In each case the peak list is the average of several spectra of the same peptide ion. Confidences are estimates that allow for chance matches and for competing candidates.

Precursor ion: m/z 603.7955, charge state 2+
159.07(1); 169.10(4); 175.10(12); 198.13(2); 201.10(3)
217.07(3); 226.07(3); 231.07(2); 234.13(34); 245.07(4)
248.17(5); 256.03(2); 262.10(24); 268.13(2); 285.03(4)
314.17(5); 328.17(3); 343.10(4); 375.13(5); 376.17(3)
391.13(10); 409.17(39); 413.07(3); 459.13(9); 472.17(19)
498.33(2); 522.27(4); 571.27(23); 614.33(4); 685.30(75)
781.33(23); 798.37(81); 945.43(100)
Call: NFFINVC(cam)HR (confidence 99%)
Mods: carbamidomethylation on C7
Molecular formula: C54H79N17O13S
Theoretical neutral mass: 1205.5764 Da
Intensity explained: 88%
Order taken from the database: N1-F2, C7-H8
Fragment assignments: {"175.10": "y1", "234.13": "a2", "245.07": "b2-NH3", "262.10": "b2", "343.10": "y5++", "391.13": "b3-H2O", "409.17": "b3", "472.17": "y3", "522.27": "b4", "571.27": "y4", "685.30": "y5", "781.33": "y6-NH3", "798.37": "y6", "945.43": "y7"}

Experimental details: Species of origin: Rattus norvegicus. Fragmentation method: CID. Fragment masses are of low resolution, good to about 0.5 m/z.